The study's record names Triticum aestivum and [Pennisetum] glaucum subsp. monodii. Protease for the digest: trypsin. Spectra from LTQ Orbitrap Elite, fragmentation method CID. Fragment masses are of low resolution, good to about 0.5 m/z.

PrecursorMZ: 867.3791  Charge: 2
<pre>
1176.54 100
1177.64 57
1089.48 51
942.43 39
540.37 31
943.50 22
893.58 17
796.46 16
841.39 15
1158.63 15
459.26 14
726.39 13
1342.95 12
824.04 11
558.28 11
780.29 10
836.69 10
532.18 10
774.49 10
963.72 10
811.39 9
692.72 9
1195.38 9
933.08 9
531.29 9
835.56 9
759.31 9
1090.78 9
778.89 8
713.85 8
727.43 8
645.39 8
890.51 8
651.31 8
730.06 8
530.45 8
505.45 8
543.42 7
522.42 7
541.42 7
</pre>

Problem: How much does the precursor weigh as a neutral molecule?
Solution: First m/z − 1.00728, then × 2: 1732.744 Da.

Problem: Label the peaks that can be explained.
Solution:
| m/z | ion |
|---|---|
| 540.37 | y4 |
| 726.39 | y5 |
| 841.39 | y6 |
| 942.43 | y7 |
| 1089.48 | y8 |
| 1176.54 | y9 |
| 459.26 | b4 |
| 558.28 | b5 |
| 645.39 | b6 |
| 893.58 | b8 |
| 522.42 | y4-H2O |
| 1158.63 | y9-H2O |
| 530.45 | a5 |
| 541.42 | y4+i |
| 943.50 | y7+i |
| 1177.64 | y9+i |

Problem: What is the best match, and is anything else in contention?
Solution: DLDDVSFTDWFMSR
How sure: very high, 99%

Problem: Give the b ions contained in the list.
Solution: b4, b5, b6 and b8.

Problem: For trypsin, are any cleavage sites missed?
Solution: Zero missed sites.

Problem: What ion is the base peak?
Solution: Ion y9 is the peak at m/z 1176.54: the last 9 residues (SFTDWFMSR), charge 1+.